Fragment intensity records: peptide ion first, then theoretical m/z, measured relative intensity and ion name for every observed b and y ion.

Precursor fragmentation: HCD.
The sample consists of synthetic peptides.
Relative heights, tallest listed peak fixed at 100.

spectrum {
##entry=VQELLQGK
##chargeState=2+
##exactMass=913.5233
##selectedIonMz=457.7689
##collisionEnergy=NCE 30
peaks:
147.11(3) = y1
204.13(20) = y2
228.13(37) = b2
279.68(2) = y5++
332.19(27) = y3
357.18(11) = b3
408.23(6) = y7++
445.28(29) = y4
470.26(2) = b4
558.36(28) = y5
687.40(100) = y6
815.46(21) = y7
}

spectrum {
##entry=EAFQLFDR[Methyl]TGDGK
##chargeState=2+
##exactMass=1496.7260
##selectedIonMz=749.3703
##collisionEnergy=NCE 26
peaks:
147.11(10) = y1
201.09(22) = b2
204.13(91) = y2
319.16(6) = y3
348.16(18) = b3
476.21(21) = b4
477.23(55) = y5
575.80(31) = y10++
589.30(21) = b5
590.29(5) = b10++
647.35(51) = y6
649.33(100) = y11++
676.32(2) = b12++
684.85(36) = y12++
736.37(26) = b6
762.37(42) = y7
851.39(12) = b7
909.44(86) = y8
1021.51(13) = b8
1122.56(8) = b9
1150.59(26) = y10
1179.58(7) = b10
1294.61(77) = b11
1297.65(8) = y11
1351.63(9) = b12
}

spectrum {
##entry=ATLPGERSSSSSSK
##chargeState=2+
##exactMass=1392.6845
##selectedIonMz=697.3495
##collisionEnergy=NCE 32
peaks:
147.11(10) = y1
173.09(14) = b2
234.14(12) = y2
321.18(8) = y3
408.21(5) = y4
554.77(100) = y11++
582.27(3) = y6
611.31(32) = y12++
661.83(7) = y13++
825.41(4) = y8
986.49(3) = b10
1011.47(6) = y10
1073.52(5) = b11
1108.52(72) = y11
1160.55(7) = b12
1221.61(6) = y12
1247.59(9) = b13
}